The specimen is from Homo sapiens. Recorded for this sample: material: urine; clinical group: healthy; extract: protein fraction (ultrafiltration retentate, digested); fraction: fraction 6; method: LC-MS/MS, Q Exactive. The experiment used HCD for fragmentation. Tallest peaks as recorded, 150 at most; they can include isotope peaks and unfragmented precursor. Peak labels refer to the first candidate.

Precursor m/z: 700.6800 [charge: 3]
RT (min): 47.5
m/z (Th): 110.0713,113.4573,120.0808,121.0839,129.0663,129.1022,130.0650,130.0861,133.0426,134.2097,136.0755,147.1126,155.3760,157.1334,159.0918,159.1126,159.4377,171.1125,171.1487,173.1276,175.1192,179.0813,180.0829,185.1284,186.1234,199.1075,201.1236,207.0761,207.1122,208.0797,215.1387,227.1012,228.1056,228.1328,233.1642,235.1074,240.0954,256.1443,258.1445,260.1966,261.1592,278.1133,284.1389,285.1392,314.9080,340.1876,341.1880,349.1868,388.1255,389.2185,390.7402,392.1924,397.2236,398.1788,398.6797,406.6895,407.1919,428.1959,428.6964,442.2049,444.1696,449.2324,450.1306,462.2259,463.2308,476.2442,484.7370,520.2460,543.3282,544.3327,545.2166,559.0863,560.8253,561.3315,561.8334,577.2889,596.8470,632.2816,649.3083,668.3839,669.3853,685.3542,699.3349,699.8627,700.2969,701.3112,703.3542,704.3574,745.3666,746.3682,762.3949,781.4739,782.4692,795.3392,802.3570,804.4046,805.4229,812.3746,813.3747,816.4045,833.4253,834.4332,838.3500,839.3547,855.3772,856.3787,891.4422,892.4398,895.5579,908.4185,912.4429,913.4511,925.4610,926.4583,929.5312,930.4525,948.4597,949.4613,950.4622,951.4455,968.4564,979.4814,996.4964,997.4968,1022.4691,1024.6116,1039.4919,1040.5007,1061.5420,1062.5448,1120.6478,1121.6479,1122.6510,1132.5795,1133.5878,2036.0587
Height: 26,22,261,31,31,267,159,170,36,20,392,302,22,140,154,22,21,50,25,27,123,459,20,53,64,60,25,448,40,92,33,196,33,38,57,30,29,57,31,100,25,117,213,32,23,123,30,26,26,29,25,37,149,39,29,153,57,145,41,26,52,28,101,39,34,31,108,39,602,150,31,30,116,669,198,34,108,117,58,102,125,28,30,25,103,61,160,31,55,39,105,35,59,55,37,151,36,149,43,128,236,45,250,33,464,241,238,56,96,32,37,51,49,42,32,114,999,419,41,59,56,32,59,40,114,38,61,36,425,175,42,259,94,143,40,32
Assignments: 147.11 = y1; 260.20 = y2; 543.33 = y4; 703.35 = y5; 804.40 = y6; 891.44 = y7; 948.46 = y8; 1061.54 = y9; 1132.58 = y10; 207.08 = b1; 392.19 = b3; 855.38 = b6; 428.20 = b6++; 968.46 = b7; 484.74 = b7++; 1039.49 = b8; 129.10 = y1-H2O; 130.09 = y1-NH3; 930.45 = y8-H2O; 838.35 = b6-NH3; 1022.47 = b8-NH3; 179.08 = a1; 157.13 = internal-LA-CO; 171.11 = internal-IG; 185.13 = internal-LA; 186.12 = internal-GK; 228.13 = internal-NL; 256.14 = internal-PW-CO; 258.14 = internal-IGS; 278.11 = internal-YN; 284.14 = internal-PW; 397.22 = internal-PWL; 444.17 = internal-C[+57.0215]PW; 545.22 = internal-TC[+57.0215]PW; 133.04 = imm(C(cam)); 136.08 = imm(Y); 159.09 = imm(W); 180.08 = a1 M+1; 208.08 = b1 M+1; 285.14 = internal-PW M+1; 428.70 = b6++ M+1; 544.33 = y4 M+1; 704.36 = y5 M+1; 839.35 = b6-NH3 M+1; 856.38 = b6 M+1; 892.44 = y7 M+1; 949.46 = y8 M+1; 950.46 = y8 M+2; 1040.50 = b8 M+1; 1062.54 = y9 M+1; 1133.59 = y10 M+1
ID: [+43.0058]-YGKWYNLAIGSTC[+57.0215]PWLK [probable]
Modifications: carbamylation on the N-terminus and carbamidomethylation on C13
Precursor error: -5.6 ppm
Matched intensity: 59%
Bonds covered: 12 of 16
From protein: Protein AMBP (AMBP, P02760)
Species: Homo sapiens
Order taken from the database: G2-K3, W4-N6, P14-W15